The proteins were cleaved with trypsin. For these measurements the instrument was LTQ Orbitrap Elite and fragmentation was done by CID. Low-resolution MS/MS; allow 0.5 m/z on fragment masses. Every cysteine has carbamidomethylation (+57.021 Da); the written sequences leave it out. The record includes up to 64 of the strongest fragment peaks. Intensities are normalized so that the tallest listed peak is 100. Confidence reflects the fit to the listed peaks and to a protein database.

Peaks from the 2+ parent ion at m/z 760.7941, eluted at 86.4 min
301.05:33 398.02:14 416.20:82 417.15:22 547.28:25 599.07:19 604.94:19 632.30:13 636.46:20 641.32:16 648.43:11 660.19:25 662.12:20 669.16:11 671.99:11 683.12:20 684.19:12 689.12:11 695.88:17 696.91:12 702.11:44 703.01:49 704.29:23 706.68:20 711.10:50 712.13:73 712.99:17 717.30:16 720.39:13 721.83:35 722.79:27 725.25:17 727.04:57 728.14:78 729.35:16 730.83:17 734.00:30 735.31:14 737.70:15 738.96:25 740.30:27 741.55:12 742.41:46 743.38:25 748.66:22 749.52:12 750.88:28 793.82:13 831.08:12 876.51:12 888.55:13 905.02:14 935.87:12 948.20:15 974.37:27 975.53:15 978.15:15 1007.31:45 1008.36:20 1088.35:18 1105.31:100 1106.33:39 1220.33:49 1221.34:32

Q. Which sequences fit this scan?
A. M(ox)FGS(ph)NLDLMDPGQ (firm)

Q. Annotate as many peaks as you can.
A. y3 (301.05), y4 (416.20), y6 (660.19), b8 (974.37), b9 (1105.31), b10 (1220.33), b6-H2O (728.14), b9-H3PO4 (1007.31), b9-NH3 (1088.35), precursor-H3PO4²⁺ (712.13), y4 13C (417.15), b8 13C (975.53), b9-H3PO4 13C (1008.36), b9 13C (1106.33), b10 13C (1221.34)